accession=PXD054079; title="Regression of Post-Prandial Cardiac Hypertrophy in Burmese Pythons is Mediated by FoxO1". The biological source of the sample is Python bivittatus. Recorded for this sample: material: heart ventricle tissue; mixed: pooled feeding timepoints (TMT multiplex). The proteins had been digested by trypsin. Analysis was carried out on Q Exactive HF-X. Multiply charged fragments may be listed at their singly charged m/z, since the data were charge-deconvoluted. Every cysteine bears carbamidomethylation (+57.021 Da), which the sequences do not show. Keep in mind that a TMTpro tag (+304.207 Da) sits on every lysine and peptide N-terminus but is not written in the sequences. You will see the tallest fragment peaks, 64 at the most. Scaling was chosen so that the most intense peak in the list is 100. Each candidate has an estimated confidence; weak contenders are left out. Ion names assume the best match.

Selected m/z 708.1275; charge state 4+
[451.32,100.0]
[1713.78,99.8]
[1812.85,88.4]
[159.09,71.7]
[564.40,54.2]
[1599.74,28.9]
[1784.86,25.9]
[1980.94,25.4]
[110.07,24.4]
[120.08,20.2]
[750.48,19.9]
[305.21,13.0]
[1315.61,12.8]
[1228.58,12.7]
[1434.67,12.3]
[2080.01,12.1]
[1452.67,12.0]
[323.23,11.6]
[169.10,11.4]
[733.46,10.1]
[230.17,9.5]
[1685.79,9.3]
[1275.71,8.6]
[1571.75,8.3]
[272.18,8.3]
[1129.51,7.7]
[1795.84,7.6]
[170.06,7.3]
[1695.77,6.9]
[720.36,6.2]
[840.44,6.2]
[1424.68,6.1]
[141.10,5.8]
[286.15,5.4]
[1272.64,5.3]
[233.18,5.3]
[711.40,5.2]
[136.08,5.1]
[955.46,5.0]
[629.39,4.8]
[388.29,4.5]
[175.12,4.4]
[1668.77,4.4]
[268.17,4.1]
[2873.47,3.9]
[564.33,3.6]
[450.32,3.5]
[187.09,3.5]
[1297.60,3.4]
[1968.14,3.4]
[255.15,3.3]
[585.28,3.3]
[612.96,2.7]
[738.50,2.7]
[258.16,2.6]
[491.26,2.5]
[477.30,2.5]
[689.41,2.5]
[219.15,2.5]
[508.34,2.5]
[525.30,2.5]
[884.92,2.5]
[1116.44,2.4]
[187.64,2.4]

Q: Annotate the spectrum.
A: Imm-H 110.07; Imm-F 120.08; internal PA-CO 141.10; Imm-W 159.09; internal PA 169.10; internal VW-CO 258.16; internal VPA 268.17; internal VW 286.15; whole tag 305.21; y1 451.32; b2 477.30; b3 564.33; y2 564.40; y9 2+ 689.41; b4 711.40; y3-NH3 733.46; y3 750.48; b5 840.44; b14 2+ 955.46; b7 1129.51; b8 1228.58; b9-H2O 1297.60; b9 1315.61; a10 1424.68; b10-H2O 1434.67; b10 1452.67; a11 1571.75; b11 1599.74; a12 1685.79; b12-H2O 1695.77; b12 1713.78; a13 1784.86; b13-NH3 1795.84; b13 1812.85; b15 1980.94; b16 2080.01

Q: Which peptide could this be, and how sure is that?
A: TASFECEVSHFNVPAVWLK
Confidence: confident, 99%

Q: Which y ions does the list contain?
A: y1, y2, y3 and y9.

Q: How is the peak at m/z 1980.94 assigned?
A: m/z 1980.94 is labelled b15, which refers to the first 15 residues (TASFECEVSHFNVPA), charge 1+.